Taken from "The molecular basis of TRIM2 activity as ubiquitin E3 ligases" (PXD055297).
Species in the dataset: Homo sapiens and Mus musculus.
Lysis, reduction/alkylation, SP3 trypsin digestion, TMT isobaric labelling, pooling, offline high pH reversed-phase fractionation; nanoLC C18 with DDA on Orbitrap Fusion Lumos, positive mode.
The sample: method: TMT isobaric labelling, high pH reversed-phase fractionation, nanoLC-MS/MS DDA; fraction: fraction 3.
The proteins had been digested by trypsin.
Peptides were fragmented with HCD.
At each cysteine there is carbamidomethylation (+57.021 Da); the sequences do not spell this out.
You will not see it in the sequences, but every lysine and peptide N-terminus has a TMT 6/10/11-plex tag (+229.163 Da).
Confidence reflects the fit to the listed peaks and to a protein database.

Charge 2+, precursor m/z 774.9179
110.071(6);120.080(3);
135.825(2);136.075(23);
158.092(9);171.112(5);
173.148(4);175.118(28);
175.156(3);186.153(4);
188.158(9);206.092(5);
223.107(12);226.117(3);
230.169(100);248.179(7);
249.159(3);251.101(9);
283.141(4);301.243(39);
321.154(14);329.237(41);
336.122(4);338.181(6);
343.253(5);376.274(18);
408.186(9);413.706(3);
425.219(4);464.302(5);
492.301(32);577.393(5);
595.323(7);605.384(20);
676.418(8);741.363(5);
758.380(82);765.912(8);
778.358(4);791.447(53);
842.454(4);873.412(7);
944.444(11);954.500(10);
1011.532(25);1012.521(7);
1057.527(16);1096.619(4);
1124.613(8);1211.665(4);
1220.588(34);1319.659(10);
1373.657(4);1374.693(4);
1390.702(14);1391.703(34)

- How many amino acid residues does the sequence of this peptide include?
  Number of residues: 11.

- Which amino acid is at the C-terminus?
  Arginine, R.

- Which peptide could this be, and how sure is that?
  * VYLADYGLSYR: 99%

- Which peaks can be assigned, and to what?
  Y immonium = 136.075, y1-NH3 = 158.092, int GL = 171.112, y1 = 175.118, int SY-CO = 223.107, tag ion = 230.169, int SY = 251.101, a1 = 301.243, y2-NH3 = 321.154, b1 = 329.237, y2 = 338.181, y3-NH3 = 408.186, a2 = 464.302, b2 = 492.301, a3 = 577.393, y5 = 595.323, b3 = 605.384, b4 = 676.418, y6-NH3 = 741.363, y6 = 758.380, p-H2O^2+ = 765.912, b5 = 791.447, y7 = 873.412, y8 = 944.444, b6 = 954.500, b7 = 1011.532, y9 = 1057.527, a8 = 1096.619, b8 = 1124.613, y10 = 1220.588

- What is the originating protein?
  Serine/threonine-protein kinase VRK2 (VRK2, Q86Y07, Homo sapiens), residues 182 to 192 (shared; other genes: 1).

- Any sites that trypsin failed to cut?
  Missed cleavages: none.

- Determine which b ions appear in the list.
  b1, b2, b3, b4, b5, b6, b7 and b8.

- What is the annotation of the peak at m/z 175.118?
  m/z: 175.118 | Ion: y1 | Description: the last residue (R), charge 1+